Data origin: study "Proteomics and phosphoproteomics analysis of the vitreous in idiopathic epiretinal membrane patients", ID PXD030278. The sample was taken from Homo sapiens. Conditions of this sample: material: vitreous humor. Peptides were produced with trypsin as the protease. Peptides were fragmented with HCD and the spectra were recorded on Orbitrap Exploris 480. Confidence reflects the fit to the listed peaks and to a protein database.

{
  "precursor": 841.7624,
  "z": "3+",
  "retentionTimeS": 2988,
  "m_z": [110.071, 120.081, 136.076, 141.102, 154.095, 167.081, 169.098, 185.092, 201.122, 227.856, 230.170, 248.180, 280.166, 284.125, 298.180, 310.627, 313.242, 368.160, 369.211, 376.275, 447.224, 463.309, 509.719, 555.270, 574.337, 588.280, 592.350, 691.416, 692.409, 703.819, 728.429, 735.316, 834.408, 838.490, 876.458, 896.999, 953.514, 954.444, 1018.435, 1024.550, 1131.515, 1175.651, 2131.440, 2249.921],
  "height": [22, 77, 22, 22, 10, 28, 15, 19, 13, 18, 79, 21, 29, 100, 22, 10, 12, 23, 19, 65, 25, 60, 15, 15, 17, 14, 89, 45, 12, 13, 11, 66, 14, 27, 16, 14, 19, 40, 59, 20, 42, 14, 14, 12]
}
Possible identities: {"[+229.1629]-NDEM[+15.9949]PADLPSLAADFVESK[+229.1629]": "very high"}
Modified residues: a TMT 6/10/11-plex tag on the N-terminus, oxidation on M4 and a TMT 6/10/11-plex tag on K19
Molecular formula: C104[13C]8H177N23[15N]2O38S
Precursor error: +1.5 ppm
Explained intensity: 69%
Backbone bonds with an ion: 11 of 18
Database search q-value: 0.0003
Measured neutral mass: 2522.265 Da
Cleavage: one end was not made by the enzyme
Annotated peaks: {"376.275": "y1 +K[+229.1629]", "463.309": "y2 +S", "592.350": "y3 +E", "691.416": "y4 +V", "838.490": "y5 +F", "953.514": "y6 +D", "1024.550": "y7 +A", "588.280": "b3 +[+229.1629]-NDE", "735.316": "b4 +M[+15.9949]", "1018.435": "b7 +PAD", "1131.515": "b8 +L", "574.337": "y3-H2O", "141.102": "int(PA-CO)", "167.081": "int(PS-H2O)", "169.098": "int(PA)", "185.092": "int(PS)", "201.122": "int(SL)", "284.125": "int(PAD)", "369.211": "int(PSLA)", "120.081": "imm. F", "230.170": "cleaved tag"}